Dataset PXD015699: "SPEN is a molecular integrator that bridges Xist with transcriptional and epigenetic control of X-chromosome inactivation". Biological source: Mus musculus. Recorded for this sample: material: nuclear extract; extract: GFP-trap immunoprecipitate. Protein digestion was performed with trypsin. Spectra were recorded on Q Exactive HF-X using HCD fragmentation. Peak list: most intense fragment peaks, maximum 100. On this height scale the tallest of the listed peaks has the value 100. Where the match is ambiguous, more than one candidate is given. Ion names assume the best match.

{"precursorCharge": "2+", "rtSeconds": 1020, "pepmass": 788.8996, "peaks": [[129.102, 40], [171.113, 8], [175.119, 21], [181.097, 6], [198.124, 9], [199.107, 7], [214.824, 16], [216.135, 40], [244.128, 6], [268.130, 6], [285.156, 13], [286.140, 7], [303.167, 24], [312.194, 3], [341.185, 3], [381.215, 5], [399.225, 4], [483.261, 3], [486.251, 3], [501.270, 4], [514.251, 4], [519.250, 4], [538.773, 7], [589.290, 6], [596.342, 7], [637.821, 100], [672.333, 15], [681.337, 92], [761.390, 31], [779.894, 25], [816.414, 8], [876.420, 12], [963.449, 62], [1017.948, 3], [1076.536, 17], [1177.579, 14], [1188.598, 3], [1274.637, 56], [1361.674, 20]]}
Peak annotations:
175.119 → y_1
519.250 → y_4
761.390 → y_6
876.420 → y_7
963.449 → y_8
1076.536 → y_9
538.773 → y_9(2+)
1177.579 → y_10
589.290 → y_10(2+)
1274.637 → y_11
637.821 → y_11(2+)
1361.674 → y_12
681.337 → y_12(2+)
216.135 → b_2
303.167 → b_3
501.270 → b_5
816.414 → b_8
672.333 → y_12-18(2+)
198.124 → b_2-18
199.107 → b_2-17
285.156 → b_3-18
286.140 → b_3-17
483.261 → b_5-18
596.342 → b_6-18
779.894 → p-18(2+)
244.128 → internal DK
312.194 → internal PTI
399.225 → internal SPTI
514.251 → internal PTISD
Rank 1: SKSPTISDKNSQER - 99%
Monoisotopic mass: 1575.7853 Da
Backbone bonds with an ion: 9 of 13
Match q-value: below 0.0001
Measured neutral mass: 1575.785 Da
Stretches of unproven order: S1-K2, K9-N10, S11-E13